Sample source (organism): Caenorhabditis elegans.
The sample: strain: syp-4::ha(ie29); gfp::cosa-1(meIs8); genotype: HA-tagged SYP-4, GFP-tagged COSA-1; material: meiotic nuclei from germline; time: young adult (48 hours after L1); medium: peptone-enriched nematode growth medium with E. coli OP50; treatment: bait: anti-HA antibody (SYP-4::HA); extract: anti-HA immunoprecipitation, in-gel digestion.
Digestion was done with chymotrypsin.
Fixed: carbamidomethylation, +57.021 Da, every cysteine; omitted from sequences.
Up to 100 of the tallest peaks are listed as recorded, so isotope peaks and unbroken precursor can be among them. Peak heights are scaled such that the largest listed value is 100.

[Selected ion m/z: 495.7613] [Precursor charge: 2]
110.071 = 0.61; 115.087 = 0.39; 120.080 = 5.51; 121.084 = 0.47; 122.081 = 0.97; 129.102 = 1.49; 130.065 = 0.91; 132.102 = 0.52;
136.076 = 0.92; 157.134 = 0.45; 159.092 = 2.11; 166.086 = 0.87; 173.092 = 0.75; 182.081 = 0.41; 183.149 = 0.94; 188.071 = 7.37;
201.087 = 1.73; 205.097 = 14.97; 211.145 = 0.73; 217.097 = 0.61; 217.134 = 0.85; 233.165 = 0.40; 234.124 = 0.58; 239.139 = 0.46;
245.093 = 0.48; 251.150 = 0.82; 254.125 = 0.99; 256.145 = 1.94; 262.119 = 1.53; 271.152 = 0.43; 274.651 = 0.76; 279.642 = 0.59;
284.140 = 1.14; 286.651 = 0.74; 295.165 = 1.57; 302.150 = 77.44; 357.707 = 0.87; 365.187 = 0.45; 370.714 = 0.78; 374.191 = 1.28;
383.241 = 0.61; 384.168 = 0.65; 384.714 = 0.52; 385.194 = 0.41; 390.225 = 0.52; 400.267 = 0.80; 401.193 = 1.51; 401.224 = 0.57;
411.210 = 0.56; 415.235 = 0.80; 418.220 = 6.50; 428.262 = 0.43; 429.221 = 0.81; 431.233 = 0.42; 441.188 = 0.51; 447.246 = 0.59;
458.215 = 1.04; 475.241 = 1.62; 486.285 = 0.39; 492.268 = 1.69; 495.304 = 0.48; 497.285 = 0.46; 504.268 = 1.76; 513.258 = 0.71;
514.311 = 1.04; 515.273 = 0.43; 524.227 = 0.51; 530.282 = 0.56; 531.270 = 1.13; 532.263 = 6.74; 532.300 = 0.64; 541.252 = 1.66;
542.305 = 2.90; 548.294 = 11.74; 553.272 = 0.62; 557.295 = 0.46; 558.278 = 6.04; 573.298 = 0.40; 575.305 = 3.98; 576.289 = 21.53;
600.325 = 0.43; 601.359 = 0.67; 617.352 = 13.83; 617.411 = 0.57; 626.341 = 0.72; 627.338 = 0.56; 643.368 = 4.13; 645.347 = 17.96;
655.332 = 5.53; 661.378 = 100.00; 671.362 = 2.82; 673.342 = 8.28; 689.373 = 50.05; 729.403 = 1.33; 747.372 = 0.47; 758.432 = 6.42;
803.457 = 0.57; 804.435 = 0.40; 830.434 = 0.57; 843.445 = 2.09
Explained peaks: [(120.080, "Imm-F"), (121.084, "Imm-F 13C"), (159.092, "Imm-W"), (183.149, "int. LP-CO"), (205.097, "y1"), (211.145, "int. LP"), (234.124, "a2"), (245.093, "b2-NH3"), (262.119, "b2"), (271.152, "int. NR"), (279.642, "b5-H2O++"), (284.140, "y2-H2O"), (302.150, "y2"), (384.714, "b7-H2O++"), (390.225, "a3"), (401.193, "b3-NH3"), (415.235, "y3"), (418.220, "b3"), (428.262, "int. RGTL"), (429.221, "int. NRGT"), (447.246, "a4"), (458.215, "b4-NH3"), (475.241, "b4"), (548.294, "a5"), (558.278, "b5-H2O"), (573.298, "y5"), (576.289, "b5"), (661.378, "a6"), (671.362, "b6-H2O"), (689.373, "b6"), (729.403, "y6"), (843.445, "y7")]
Candidate: FNRGTLPW
Conf.: 0.99
Also possible: none
Modified residues: none
Elemental formula: C47H67N13O11
Calculated mass: 989.5083 Da
Error: -0.3 ppm
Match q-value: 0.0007
Measured neutral mass: 989.508 Da
Residues whose order the peaks leave open: none